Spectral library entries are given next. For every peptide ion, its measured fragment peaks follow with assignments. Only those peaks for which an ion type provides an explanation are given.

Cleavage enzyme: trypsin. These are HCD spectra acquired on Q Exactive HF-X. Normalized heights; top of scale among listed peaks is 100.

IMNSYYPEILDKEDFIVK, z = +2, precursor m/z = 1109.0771
129.104 8 y(1)-H2O
136.078 24 imm(Y)
147.115 14 y(1)
202.085 9 internal NS
217.140 18 a(2)
245.135 20 b(2)
246.094 8 internal MN
246.185 23 y(2)
315.115 7 internal MNS-H2O
333.127 7 internal MNS
340.191 6 internal PEI
347.140 7 internal NSY-H2O
359.180 18 b(3)
359.267 6 y(3)
365.150 21 internal NSY
414.171 8 internal SYY
428.202 14 b(4)-H2O
446.212 16 b(4)
496.191 9 internal MNSY
506.340 14 y(4)
528.214 10 internal NSYY
568.305 7 internal PEILD
581.283 17 a(5)
591.267 14 b(5)-H2O
609.277 16 b(5)
621.370 6 y(5)
723.408 18 y(12)^2+
750.414 6 y(6)
754.330 7 b(6)-H2O
755.321 12 b(6)-NH3
804.941 16 y(13)^2+
878.510 15 y(7)
987.015 10 y(16)^2+
993.539 11 y(8)
1052.539 6 y(17)^2+
1100.571 7 prec-NH3^2+
1106.624 14 y(9)
1219.707 8 y(10)
1445.807 100 y(12)
1608.875 25 y(13)
Match confidence: confident

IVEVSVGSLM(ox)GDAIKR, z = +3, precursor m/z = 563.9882
175.121 100 y(1)
185.168 49 a(2)
213.163 24 b(2)
244.132 5 internal SVG
303.218 6 y(2)
342.206 13 b(3)
460.260 5 y(8)^2+
487.344 7 y(4)
532.289 17 y(10)^2+
581.823 7 y(11)^2+
625.342 21 y(12)^2+
659.397 7 y(6)
674.873 12 y(13)^2+
707.401 7 y(14)-CH4SO^2+
739.397 20 y(14)^2+
806.429 6 y(7)
999.573 6 y(10)-CH4SO
1063.571 12 y(10)
Match confidence: confident